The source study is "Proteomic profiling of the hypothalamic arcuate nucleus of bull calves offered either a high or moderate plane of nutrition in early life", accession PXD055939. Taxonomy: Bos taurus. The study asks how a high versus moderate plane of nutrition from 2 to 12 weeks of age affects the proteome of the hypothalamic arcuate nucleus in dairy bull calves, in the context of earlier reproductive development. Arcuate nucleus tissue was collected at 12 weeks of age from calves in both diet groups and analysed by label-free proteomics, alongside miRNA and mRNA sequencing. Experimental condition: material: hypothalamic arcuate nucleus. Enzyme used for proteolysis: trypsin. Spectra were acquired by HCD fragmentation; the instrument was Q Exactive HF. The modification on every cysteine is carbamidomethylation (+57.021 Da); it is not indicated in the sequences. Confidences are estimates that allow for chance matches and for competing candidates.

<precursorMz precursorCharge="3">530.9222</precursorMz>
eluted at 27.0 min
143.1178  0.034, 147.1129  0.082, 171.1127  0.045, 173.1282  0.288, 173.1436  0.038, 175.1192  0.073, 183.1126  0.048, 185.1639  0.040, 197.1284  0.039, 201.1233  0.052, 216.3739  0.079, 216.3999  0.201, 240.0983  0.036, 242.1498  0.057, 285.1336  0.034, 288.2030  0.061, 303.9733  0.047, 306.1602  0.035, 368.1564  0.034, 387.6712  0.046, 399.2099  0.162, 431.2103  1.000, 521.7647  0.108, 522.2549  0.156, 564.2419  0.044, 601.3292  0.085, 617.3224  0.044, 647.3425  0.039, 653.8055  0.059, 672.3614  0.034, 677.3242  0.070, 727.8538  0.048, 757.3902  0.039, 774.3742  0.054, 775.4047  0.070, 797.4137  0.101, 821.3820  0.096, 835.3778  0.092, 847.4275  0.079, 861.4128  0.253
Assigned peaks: [(147.1129, "y(1)"), (647.3425, "y(5)"), (775.4047, "y(6)"), (653.8055, "y(11)(2+)"), (285.1336, "b(2)"), (757.3902, "y(6)-H2O")]
Interpretation: HFSDSLEQTNREK
Match probability: 0.90
Monoisotopic mass: 1589.7434 Da
Intensity explained: 8%
Cleavages seen: 4 of 12
Precursor neutral mass: 1589.745 Da